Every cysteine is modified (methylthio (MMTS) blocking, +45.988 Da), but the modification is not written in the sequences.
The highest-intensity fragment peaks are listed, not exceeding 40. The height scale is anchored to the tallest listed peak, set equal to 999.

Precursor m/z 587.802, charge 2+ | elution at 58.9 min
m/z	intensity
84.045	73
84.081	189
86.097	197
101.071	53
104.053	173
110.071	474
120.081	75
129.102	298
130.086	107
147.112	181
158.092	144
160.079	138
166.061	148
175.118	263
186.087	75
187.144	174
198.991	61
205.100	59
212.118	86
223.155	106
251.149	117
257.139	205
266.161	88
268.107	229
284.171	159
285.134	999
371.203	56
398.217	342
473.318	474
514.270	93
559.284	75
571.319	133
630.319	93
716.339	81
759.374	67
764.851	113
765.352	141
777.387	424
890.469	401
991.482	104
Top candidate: FHIFASTSHK, probability 99%
Mods: none
Formula: C55H79N15O14
Cleavages seen: 8 of 9
Observed mass: 1173.589 Da
Residues whose order the peaks leave open: S6-T7
Labelled peaks:
84.045	73	unassigned
84.081	189	immonium K-17
86.097	197	immonium L/I
101.071	53	unassigned
104.053	173	unassigned
110.071	474	immonium H
120.081	75	immonium F
129.102	298	y1-18
130.086	107	y1-17
147.112	181	y1
158.092	144	unassigned
160.079	138	unassigned
166.061	148	unassigned
175.118	263	unassigned
186.087	75	unassigned
187.144	174	unassigned
198.991	61	unassigned
205.100	59	unassigned
212.118	86	unassigned
223.155	106	internal HI-28
251.149	117	internal HI
257.139	205	a2
266.161	88	y2-18
268.107	229	unassigned
284.171	159	y2
285.134	999	b2
371.203	56	y3
398.217	342	b3
473.318	474	unassigned
514.270	93	y9^2+
559.284	75	y5
571.319	133	unassigned
630.319	93	y6
716.339	81	unassigned
759.374	67	y7-18
764.851	113	unassigned
765.352	141	unassigned
777.387	424	y7
890.469	401	y8
991.482	104	unassigned

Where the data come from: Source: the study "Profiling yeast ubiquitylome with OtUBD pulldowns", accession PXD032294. Organism(s): Saccharomyces cerevisiae. Sample conditions: material: whole cell lysate, affinity pulldown eluate; medium: YPD; time: mid-exponential phase. For digestion, trypsin was used. The mass spectrometer used for acquisition was Q Exactive.